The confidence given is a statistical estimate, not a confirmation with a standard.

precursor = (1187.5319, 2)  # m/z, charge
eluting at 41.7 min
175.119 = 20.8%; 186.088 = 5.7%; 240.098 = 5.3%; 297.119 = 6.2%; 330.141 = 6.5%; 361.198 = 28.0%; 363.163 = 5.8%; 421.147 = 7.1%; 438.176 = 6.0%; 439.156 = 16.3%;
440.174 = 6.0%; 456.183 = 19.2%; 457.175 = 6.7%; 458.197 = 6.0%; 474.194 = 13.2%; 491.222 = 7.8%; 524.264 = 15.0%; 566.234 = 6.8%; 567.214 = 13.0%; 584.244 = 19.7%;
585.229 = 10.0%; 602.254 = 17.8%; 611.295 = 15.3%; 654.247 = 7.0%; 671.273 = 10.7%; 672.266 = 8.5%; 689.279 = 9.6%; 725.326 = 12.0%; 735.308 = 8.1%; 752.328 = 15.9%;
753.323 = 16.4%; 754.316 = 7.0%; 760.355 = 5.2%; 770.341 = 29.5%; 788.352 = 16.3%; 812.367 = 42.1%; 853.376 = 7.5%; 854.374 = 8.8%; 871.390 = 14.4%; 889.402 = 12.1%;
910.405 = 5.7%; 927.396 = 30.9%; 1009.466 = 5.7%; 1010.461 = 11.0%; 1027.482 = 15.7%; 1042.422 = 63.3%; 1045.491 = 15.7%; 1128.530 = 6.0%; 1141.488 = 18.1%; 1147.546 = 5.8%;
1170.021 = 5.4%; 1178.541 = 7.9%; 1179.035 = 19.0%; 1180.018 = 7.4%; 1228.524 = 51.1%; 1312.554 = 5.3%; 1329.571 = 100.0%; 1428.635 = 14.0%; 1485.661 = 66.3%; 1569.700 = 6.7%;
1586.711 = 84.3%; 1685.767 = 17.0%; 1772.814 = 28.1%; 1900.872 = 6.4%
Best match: GSGSGQQSVTGVTSVDDSNSYWR
P(correct): 99%
Alternative assignments: none
Chemical formula: C97H148N30O40 | Monoisotopic mass: 2373.0469 Da | Precursor error: +1.0 ppm | Matched intensity: 77% | Backbone bonds with an ion: 16 of 22 | Observed mass: 2373.049 Da
Fragment ions:
175.119 = 20.8% = y1+; 186.088 = 5.7% = GQ internal; 240.098 = 5.3% = ?; 297.119 = 6.2% = ?; 330.141 = 6.5% = GSGQ internal; 361.198 = 28.0% = y2+; 363.163 = 5.8% = ?; 421.147 = 7.1% = ?; 438.176 = 6.0% = ?; 439.156 = 16.3% = ?;
440.174 = 6.0% = ?; 456.183 = 19.2% = b6-H2O+; 457.175 = 6.7% = ?; 458.197 = 6.0% = ?; 474.194 = 13.2% = b6+; 491.222 = 7.8% = ?; 524.264 = 15.0% = y3+; 566.234 = 6.8% = ?; 567.214 = 13.0% = ?; 584.244 = 19.7% = b7-H2O+;
585.229 = 10.0% = b7-NH3+; 602.254 = 17.8% = b7+; 611.295 = 15.3% = y4+; 654.247 = 7.0% = ?; 671.273 = 10.7% = b8-H2O+; 672.266 = 8.5% = b8-NH3+; 689.279 = 9.6% = b8+; 725.326 = 12.0% = ?; 735.308 = 8.1% = ?; 752.328 = 15.9% = ?;
753.323 = 16.4% = ?; 754.316 = 7.0% = ?; 760.355 = 5.2% = a9+; 770.341 = 29.5% = b9-H2O+; 788.352 = 16.3% = b9+; 812.367 = 42.1% = y6+; 853.376 = 7.5% = ?; 854.374 = 8.8% = ?; 871.390 = 14.4% = b10-H2O+; 889.402 = 12.1% = b10+;
910.405 = 5.7% = ?; 927.396 = 30.9% = y7+; 1009.466 = 5.7% = ?; 1010.461 = 11.0% = ?; 1027.482 = 15.7% = b12-H2O+; 1042.422 = 63.3% = y8+; 1045.491 = 15.7% = b12+; 1128.530 = 6.0% = b13-H2O+; 1141.488 = 18.1% = y9+; 1147.546 = 5.8% = ?;
1170.021 = 5.4% = ?; 1178.541 = 7.9% = ?; 1179.035 = 19.0% = ?; 1180.018 = 7.4% = ?; 1228.524 = 51.1% = y10+; 1312.554 = 5.3% = y11-NH3+; 1329.571 = 100.0% = y11+; 1428.635 = 14.0% = y12+; 1485.661 = 66.3% = y13+; 1569.700 = 6.7% = ?;
1586.711 = 84.3% = y14+; 1685.767 = 17.0% = y15+; 1772.814 = 28.1% = y16+; 1900.872 = 6.4% = y17+

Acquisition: The specimen is from Homo sapiens. Precursors were fragmented using HCD.